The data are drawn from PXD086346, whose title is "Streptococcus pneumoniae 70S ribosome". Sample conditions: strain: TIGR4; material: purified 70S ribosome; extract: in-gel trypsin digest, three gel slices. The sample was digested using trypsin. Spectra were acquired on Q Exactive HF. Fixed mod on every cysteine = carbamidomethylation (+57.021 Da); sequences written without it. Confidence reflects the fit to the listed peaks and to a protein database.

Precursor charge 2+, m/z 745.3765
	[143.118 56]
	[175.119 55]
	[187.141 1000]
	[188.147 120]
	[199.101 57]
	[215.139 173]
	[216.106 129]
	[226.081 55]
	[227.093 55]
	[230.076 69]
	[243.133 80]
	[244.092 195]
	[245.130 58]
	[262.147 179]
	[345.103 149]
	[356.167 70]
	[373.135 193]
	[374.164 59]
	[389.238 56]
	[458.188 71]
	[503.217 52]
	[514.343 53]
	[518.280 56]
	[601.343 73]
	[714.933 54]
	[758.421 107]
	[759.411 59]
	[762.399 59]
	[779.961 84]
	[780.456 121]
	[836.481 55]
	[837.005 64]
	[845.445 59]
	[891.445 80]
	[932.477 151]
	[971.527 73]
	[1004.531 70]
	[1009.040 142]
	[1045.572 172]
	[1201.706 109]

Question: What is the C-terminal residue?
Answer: K, lysine.

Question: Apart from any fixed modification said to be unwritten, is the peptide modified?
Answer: The answer is no.

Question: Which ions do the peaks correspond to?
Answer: 389.238 -> y3, 518.280 -> y4, 762.399 -> y6, 891.445 -> y7, 1004.531 -> y8, 244.092 -> b2, 373.135 -> b3, 226.081 -> b2-H2O

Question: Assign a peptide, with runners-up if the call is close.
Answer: NEELIELMELEK
Match probability: 0.99

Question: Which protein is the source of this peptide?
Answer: Magnesium transporter, CorA family (SP_0185, A0A0H2UNC1), residues 165 to 176.

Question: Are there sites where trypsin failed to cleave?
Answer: No missed cleavages.